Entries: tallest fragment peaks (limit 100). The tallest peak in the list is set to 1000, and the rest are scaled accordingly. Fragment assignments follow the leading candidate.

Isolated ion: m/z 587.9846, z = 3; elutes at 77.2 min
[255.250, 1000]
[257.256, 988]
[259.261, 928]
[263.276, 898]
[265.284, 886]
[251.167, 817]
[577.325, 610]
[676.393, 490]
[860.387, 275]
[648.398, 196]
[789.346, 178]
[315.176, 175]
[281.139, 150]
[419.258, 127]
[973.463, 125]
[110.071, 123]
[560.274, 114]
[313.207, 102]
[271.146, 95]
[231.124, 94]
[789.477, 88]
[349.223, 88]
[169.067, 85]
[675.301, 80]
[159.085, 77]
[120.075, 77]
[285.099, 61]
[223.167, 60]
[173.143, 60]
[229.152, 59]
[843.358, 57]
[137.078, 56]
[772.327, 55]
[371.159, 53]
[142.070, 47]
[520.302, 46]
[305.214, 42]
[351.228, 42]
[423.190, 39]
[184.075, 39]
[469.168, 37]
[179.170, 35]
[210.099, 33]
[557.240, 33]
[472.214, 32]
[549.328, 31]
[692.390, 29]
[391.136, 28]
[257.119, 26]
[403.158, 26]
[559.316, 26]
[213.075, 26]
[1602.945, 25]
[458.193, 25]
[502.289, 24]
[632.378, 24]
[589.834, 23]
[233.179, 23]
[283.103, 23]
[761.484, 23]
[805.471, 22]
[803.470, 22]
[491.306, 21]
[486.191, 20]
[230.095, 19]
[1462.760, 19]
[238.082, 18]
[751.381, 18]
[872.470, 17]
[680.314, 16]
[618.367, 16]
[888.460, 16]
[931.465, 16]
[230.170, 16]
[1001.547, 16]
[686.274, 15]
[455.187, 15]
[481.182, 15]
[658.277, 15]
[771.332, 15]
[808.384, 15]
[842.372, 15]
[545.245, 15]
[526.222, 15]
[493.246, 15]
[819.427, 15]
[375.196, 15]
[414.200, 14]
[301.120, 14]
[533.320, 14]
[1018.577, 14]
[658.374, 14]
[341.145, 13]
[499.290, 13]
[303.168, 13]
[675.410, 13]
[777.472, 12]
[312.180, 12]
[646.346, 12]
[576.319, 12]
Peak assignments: 375.20 (y3); 560.27 (y5); 675.30 (y6); 789.35 (y7); 860.39 (y8); 973.46 (y9); 419.26 (b1); 520.30 (b2); 577.33 (b3); 676.39 (b4); 789.48 (b5); 472.21 (y4-NH3); 658.28 (y6-NH3); 771.33 (y7-H2O); 772.33 (y7-NH3); 842.37 (y8-H2O); 843.36 (y8-NH3); 502.29 (b2-H2O); 559.32 (b3-H2O); 658.37 (b4-H2O); 549.33 (a3); 648.40 (a4); 761.48 (a5); 414.20 (LAND internal); 305.21 (intact tag)
Hits: {"[TMTpro]-NTGVILANDANAER": "firm"}
PTMs: a TMTpro tag on the N-terminus
Elemental formula: C67[13C]7H125N21[15N]2O26
Calculated monoisotopic mass: 1760.9342 Da
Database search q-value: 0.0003
From protein: Nucleolar protein 1 (Nop2, G3GUM9)
Location: 390-403
Taxon: Cricetulus griseus
Precursor neutral mass: 1760.932 Da
Residues the ladder does not order: A10-N11, A12-R14

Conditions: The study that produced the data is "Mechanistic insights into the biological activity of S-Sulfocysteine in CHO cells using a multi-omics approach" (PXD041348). The sample was taken from Cricetulus griseus. The peptides result from digestion with trypsin. The mass spectrometer was timsTOF Pro.